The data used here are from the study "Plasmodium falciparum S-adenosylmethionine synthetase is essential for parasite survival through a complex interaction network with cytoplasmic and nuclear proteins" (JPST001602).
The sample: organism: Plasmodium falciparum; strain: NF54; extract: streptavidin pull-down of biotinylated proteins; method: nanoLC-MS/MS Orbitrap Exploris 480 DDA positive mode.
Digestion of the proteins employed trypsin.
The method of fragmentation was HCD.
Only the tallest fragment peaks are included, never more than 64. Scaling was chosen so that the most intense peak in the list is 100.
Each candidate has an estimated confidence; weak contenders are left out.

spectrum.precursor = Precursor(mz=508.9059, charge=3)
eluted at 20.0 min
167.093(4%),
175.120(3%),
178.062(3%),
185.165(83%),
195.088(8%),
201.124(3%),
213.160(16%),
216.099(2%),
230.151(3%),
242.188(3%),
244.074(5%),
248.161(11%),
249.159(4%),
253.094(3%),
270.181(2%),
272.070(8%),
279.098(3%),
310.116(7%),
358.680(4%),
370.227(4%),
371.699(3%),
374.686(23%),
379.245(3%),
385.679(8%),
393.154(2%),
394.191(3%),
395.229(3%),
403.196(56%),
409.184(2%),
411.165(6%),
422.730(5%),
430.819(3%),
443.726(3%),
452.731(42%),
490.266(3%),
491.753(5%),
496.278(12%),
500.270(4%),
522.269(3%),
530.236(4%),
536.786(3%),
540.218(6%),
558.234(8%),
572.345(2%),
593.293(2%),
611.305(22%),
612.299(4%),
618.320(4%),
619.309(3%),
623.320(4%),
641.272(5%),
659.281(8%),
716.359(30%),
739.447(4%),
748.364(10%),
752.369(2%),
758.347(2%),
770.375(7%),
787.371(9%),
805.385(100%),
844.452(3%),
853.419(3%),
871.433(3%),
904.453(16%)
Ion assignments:
175.120	y1 +R
490.266	y4 +SVE
619.309	y5 +E
716.359	y6 +P
358.680	y6²⁺
844.452	y7 +K
422.730	y7²⁺
536.786	y9²⁺ +DI
618.320	y10²⁺ +Y
272.070	b2-H2O
ID: EC(cam)YDIKPESVER
How sure: probable, 90%
Modifications: carbamidomethylation on C2
Calculated mass: 1523.6926 Da
Mass error: +2.1 ppm
Share of listed intensity explained: 10%
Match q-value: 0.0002
Neutral mass: 1523.696 Da